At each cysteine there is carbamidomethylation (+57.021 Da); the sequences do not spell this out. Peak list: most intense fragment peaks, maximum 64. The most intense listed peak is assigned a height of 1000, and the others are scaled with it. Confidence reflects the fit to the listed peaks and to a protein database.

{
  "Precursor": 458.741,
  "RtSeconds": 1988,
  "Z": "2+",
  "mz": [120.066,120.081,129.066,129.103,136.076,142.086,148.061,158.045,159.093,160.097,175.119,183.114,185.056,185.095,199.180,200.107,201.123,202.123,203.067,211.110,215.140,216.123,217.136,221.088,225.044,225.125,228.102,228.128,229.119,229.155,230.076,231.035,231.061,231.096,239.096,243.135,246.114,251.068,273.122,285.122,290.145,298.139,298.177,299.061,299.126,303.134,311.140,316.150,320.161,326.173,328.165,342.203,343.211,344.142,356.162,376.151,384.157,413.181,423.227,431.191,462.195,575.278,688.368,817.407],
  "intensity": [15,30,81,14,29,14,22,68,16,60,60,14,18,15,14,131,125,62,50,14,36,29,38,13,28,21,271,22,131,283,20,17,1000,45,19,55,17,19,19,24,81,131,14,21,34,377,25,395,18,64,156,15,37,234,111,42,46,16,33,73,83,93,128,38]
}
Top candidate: VEIIGDDR (0.99)
Formula: C38H65N11O15 | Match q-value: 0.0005 | Protein: DNA, SC005 (AO090005000457, Q2USE5) | Measured neutral mass: 915.467 Da | Order not shown by the fragments: G5-D6
Marked peaks: 175.119 is y1, 201.123 is a2, 211.110 is b2-H2O, 229.119 is b2, 273.122 is y2-NH3, 290.145 is y2, 342.203 is b3, 462.195 is y4, 575.278 is y5, 688.368 is y6, 817.407 is y7

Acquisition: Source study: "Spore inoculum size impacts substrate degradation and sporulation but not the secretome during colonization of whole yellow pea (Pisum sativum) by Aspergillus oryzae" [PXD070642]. The study covers Lathyrus oleraceus and Aspergillus oryzae RIB40. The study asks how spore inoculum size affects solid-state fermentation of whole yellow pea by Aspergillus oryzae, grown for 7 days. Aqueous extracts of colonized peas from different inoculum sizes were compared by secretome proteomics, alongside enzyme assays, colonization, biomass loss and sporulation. Sample details: material: aqueous extract of colonized pea; time: 7 days; medium: whole yellow pea (solid-state fermentation). Protease for the digest: trypsin. The experiment used Orbitrap Exploris 480 as its mass spectrometer.